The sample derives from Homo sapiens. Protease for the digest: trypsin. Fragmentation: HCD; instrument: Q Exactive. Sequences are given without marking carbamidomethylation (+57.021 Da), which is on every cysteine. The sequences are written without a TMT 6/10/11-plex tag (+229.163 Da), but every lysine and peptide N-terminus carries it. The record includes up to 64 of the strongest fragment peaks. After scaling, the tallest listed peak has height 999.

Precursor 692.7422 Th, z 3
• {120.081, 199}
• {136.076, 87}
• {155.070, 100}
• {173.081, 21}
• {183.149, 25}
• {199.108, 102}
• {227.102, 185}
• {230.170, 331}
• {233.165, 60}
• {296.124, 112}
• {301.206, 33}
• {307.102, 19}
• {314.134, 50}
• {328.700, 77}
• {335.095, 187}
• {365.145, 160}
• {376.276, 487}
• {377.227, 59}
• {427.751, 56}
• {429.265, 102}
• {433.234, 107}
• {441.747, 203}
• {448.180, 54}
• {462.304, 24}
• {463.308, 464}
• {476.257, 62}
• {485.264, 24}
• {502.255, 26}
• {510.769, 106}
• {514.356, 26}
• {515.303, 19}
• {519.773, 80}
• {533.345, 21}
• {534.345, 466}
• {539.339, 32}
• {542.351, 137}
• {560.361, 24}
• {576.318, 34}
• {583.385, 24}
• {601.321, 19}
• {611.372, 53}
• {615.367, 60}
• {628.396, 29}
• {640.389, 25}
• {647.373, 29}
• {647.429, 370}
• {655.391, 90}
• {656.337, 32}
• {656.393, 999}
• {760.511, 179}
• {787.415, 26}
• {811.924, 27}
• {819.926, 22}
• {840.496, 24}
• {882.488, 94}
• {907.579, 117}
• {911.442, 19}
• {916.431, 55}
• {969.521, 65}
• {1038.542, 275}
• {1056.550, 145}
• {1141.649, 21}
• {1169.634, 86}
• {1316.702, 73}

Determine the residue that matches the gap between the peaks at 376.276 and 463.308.
A gap of 87.032 fits serine (S), residue mass 87.032.

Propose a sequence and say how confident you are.
AQLNPESSLFIIASK (99%)

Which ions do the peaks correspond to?
120.081 immonium F, 199.108 internal PE-28, 227.102 internal PE, 230.170 whole tag, 296.124 internal PES-18, 301.206 b1, 314.134 internal PES, 376.276 y1, 429.265 b2, 463.308 y2, 514.356 a3, 534.345 y3, 542.351 b3, 628.396 a4, 647.429 y4, 656.393 b4, 760.511 y5, 882.488 b6, 907.579 y6, 969.521 b7, 1038.542 b8-18, 1056.550 b8, 1169.634 b9, 1316.702 b10

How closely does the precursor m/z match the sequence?
The computed m/z is 692.7417; the error is therefore +0.7 ppm.

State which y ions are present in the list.
y1, y2, y3, y4, y5 and y6.